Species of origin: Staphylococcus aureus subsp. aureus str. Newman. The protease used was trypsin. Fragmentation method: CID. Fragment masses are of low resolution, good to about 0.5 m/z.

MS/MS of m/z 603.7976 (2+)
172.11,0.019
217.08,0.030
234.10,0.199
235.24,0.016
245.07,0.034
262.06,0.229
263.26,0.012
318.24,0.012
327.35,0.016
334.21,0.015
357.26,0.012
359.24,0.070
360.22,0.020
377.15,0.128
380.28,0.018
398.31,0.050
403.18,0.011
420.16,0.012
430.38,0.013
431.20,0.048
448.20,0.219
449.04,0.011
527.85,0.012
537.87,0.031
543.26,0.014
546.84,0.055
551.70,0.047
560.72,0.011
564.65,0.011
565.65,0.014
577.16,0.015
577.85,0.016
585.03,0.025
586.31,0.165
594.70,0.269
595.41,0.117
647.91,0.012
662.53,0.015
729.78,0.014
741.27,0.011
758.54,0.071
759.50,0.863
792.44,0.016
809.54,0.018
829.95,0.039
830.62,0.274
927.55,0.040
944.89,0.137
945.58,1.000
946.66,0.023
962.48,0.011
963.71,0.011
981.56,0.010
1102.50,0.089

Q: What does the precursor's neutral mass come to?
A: Computed: 1205.581 Da. Method: (m/z − 1.00728) × 2.

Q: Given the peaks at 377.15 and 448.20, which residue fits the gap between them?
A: Taking the difference yields 71.05, in agreement with alanine (A), residue mass 71.04.

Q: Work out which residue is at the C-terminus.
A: K, lysine.

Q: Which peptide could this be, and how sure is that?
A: NFDAPTYATAK(+8.01), near certain

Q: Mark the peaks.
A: 234.10 (a2), 245.07 (b2-NH3), 262.06 (b2), 359.24 (b3-H2O), 377.15 (b3), 398.31 (y4), 431.20 (b4-NH3), 448.20 (b4), 449.04 (b4+i), 537.87 (y10-H2O²⁺), 546.84 (y10²⁺), 594.70 (parent-H2O²⁺), 759.50 (y7), 830.62 (y8), 927.55 (y9-H2O), 945.58 (y9), 946.66 (y9+i)

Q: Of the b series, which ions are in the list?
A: b2, b3 and b4.

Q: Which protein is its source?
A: 2,3-bisphosphoglycerate-independent phosphoglycerate mutase (gpmI, P64269), residues 207 to 217.

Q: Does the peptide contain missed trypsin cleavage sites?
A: No.

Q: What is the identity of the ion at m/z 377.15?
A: The peak at m/z 377.15 belongs to b3, i.e. the first 3 residues (NFD), charge 1+.